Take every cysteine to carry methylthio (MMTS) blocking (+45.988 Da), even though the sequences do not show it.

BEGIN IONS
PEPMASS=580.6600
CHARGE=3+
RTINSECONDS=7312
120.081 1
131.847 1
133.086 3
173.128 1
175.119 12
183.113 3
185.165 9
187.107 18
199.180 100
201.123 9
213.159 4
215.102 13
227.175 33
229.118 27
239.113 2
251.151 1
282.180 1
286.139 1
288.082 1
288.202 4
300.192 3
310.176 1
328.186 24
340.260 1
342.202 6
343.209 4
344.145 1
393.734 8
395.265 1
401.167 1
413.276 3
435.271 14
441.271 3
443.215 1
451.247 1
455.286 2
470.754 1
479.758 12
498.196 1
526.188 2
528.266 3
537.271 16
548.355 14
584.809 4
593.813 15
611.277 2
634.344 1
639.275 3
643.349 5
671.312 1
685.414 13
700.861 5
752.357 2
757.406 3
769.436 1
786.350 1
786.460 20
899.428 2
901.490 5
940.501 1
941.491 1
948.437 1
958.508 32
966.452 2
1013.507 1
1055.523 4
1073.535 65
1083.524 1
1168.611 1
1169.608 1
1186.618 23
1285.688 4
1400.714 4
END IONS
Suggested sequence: LILDVIDGDTHLFLR - high
Mods: none | Calculated monoisotopic mass: 1738.9618 Da | Precursor error: -2.1 ppm | Share of listed intensity explained: 93% | Precursor neutral mass: 1738.958 Da | Order not fixed by the main ion series: none
Assigned peaks: 199.180 a2, 1073.535 y9, 227.175 b2, 958.508 y8, 229.118 internal LD, 328.186 internal LDV, 1186.618 y10, 786.460 y6, 187.107 internal DV-CO, 537.271 y9 2+, 593.813 y10 2+, 548.355 y4, 435.271 y3, 215.102 internal DV, 685.414 y5, 479.758 y8 2+, 175.119 y1, 185.165 internal VI-CO, 201.123 internal LD-CO, 393.734 y6 2+, 342.202 internal ILD, 643.349 y11 2+, 901.490 y7, 700.861 y12 2+, 343.209 y5 2+, 288.202 y2, 1285.688 y11, 213.159 internal VI, 1400.714 y12, 584.809 y10-H2O 2+, 1055.523 y9-H2O, 441.271 internal ILDV, 757.406 y13 2+, 528.266 y9-H2O 2+, 455.286 b4, 239.113 internal TH, 470.754 y8-H2O 2+, 340.260 b3, 443.215 internal DVID, 251.151 internal HL, 288.082 internal DGD, 1169.608 y10-H2O M+1, 120.081 imm(F), 286.139 internal IDG, 634.344 y11-H2O 2+, 451.247 y7 2+, 401.167 internal IDGD, 940.501 y8-H2O, 1168.611 y10-H2O, 769.436 y6-NH3

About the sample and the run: The origin of the sample is Marchantia polymorpha. Digested with trypsin. Fragmentation by HCD; spectra measured on Orbitrap Exploris 480.